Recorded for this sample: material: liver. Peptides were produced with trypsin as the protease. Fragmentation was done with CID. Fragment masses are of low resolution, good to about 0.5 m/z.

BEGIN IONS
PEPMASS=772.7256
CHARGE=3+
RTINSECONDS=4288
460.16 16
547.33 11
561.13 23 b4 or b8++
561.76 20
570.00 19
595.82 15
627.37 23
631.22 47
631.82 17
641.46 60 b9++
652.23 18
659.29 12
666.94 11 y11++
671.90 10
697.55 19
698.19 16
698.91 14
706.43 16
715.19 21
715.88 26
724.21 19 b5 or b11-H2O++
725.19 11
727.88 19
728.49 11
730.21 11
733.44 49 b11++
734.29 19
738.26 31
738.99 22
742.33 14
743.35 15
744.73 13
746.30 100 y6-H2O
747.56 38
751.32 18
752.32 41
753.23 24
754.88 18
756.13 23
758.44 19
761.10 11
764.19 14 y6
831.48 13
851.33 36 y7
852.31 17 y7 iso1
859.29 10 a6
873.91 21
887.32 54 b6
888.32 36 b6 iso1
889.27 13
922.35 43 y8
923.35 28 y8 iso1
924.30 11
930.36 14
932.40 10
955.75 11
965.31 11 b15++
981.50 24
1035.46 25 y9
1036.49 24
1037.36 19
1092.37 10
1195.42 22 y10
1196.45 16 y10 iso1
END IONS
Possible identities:
1. [+57.0215]-FRLSYYPHC[+57.0215]LASFTELVR 65%